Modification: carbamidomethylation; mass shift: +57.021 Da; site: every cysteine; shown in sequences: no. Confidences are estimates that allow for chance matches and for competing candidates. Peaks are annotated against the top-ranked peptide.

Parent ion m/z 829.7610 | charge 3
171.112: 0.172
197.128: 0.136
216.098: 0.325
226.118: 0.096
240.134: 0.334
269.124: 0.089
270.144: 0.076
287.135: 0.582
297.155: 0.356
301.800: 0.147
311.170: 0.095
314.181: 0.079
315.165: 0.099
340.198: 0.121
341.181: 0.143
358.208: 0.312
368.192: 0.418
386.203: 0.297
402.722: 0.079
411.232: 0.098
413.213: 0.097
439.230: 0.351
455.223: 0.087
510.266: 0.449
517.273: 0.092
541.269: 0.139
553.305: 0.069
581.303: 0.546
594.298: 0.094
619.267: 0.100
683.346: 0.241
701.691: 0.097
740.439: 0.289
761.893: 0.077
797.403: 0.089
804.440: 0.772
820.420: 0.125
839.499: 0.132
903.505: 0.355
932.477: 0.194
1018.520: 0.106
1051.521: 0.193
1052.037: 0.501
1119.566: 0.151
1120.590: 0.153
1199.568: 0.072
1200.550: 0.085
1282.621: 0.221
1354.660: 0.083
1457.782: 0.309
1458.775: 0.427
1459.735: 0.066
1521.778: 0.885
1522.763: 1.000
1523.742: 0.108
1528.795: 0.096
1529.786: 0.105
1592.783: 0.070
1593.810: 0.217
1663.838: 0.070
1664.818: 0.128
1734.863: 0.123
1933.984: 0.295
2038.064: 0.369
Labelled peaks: y5 at 594.298 | y7 +PI at 804.440 | y7^2 at 402.722 | y8 +V at 903.505 | y9 +D at 1018.520 | y10 +T at 1119.566 | y11 +Y at 1282.621 | y14 +PAA at 1521.778 | y15 +A at 1592.783 | y16 +A at 1663.838 | y17 +A at 1734.863 | y20 +AGA at 1933.984 | y22^2 +PA at 1051.521 | b2 +AV at 171.112 | b4 +SG at 315.165 | b5 +A at 386.203 | b24 at 2038.064 | y7-CH4SO at 740.439 | b3-H2O at 240.134 | b4-H2O at 297.155 | b5-H2O at 368.192 | a5 at 358.208 | internal SGA at 216.098 | internal GAP at 226.118 | internal APAA at 311.170 | internal PAAGAA at 439.230 | internal PAAYTD at 619.267
Assignment: AVSGAPAAGAAAAPAAYTDVPISGM[+15.9949]RK
Estimated confidence: confident, 99%
PTMs: oxidation on M25 | Chemical formula: C107H175N31O35S | Theoretical neutral mass: 2486.2588 Da | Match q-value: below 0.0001 | Protein: Acetyltransferase component of pyruvate dehydrogenase complex (SMACR_09047, A0A8S8ZK53) | Location: 213-239 | Organism: Sordaria macrospora | Neutral mass: 2486.261 Da

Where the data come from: Sample origin: Sordaria macrospora. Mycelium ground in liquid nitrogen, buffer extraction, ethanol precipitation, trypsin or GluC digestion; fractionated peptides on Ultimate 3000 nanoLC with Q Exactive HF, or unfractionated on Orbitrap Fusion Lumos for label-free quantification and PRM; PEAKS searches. Sample conditions: strain: R19027 (wild type); genotype: wild type; genome: PRJNA391581; material: mycelium; time: 7 days; medium: BMM liquid medium; method: trypsin digestion, pH 8. Digested with trypsin.